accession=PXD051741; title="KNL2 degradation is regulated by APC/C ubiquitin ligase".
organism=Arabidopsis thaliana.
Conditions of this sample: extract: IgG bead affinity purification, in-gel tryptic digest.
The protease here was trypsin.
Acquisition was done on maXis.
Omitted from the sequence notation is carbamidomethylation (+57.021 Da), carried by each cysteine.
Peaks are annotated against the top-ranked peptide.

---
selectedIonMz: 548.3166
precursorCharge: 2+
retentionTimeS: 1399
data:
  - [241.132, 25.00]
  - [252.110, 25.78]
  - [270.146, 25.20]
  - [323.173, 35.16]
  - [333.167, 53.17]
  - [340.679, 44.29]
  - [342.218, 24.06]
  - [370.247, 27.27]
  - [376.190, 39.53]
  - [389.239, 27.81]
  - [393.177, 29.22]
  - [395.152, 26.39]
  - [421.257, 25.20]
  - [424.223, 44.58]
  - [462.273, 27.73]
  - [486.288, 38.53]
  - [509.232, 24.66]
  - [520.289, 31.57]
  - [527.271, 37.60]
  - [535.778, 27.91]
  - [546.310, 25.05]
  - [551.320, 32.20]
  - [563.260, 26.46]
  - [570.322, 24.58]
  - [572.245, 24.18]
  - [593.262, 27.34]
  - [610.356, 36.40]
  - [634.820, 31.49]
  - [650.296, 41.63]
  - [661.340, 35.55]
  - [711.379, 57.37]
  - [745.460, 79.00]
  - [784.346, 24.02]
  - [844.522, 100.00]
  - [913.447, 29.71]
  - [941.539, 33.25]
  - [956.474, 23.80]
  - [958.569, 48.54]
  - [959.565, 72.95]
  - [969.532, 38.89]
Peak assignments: 745.460 (y7), 844.522 (y8 +V), 958.569 (y9 +N), 252.110 (b2 +HN), 370.247 (y3-NH3), 941.539 (y9-NH3), 333.167 (b3-H2O)
Possible sequences:
1. HNVGVTTVLR [fairly confident]
Chemical formula: C47H82N16O14 | Monoisotopic mass: 1094.6196 Da | Error: -0.9 ppm | Intensity explained: 25% | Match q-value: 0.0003 | Neutral mass: 1094.619 Da